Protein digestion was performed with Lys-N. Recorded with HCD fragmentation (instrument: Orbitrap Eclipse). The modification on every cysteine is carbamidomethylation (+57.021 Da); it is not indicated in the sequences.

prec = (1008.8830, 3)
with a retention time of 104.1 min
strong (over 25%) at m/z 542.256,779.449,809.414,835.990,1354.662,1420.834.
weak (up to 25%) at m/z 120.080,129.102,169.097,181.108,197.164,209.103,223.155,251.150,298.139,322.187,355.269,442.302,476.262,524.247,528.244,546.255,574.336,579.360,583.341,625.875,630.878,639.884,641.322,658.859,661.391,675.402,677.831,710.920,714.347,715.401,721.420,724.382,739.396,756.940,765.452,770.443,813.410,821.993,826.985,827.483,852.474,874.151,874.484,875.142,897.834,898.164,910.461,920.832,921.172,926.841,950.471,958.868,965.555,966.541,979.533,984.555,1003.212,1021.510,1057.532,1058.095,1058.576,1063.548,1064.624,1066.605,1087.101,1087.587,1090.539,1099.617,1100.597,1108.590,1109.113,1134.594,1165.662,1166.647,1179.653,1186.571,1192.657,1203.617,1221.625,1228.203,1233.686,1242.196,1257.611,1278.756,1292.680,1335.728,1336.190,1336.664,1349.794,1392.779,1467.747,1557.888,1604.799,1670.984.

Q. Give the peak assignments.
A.
- y13, 1354.662
- b14++, 779.449
- b15++, 835.990
- b13, 1420.834
- y5, 542.256
- y8, 809.414
- b12++, 675.402
- b13++, 710.920
- b23++, 1242.196
- int. AH, 209.103
- b9, 1064.624
- b12, 1349.794
- y13-H2O, 1336.664
- y14, 1467.747
- b22++, 1192.657
- int. HL, 251.150
- b8, 965.555
- b5, 579.360
- b20-H2O++, 1099.617
- b10++, 583.341
- b11++, 639.884
- b18++, 984.555
- y9, 910.461
- b11-H2O++, 630.878
- y10, 1057.532
- int. HL-CO, 223.155
- int. AH-CO, 181.108
- b11, 1278.756
- y6, 641.322
- b19++, 1058.095
- precursor-NH3+++, 1003.212
- imm F, 120.080
- int. PAEFT, 546.255
- b6, 739.396
- b10-H2O++, 574.336
- int. PA, 169.097
- b3, 355.269
- b7, 852.474
- y12, 1257.611
- int. AHL, 322.187
- b15, 1670.984
- y11, 1186.571
- int. PAVHA, 476.262
- b14, 1557.888
- b15-NH3++, 827.483
- y15, 1604.799
- y5-H2O, 524.247
- int. PAE, 298.139
- b14-H2O++, 770.443
- b4, 442.302
- y13++, 677.831
- b23-NH3++, 1233.686
- b15-H2O++, 826.985

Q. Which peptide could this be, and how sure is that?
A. KLLSHCLLVTLAAHLPAEFTPAVHASLD
Assignment confidence: very strong, 99%

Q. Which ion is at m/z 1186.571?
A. At m/z 1186.571: y11, corresponding to the last 11 residues (EFTPAVHASLD), charge 1+.

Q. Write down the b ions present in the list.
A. b3, b4, b5, b6, b7, b8, b9, b10, b11, b12, b13, b14, b15, b18, b19, b22 and b23.

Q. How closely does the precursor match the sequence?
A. The theoretical m/z is 1008.8828, which gives an error of +0.2 ppm.

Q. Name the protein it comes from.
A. Hemoglobin subunit alpha (HBA1, P69905), residues 100 to 127.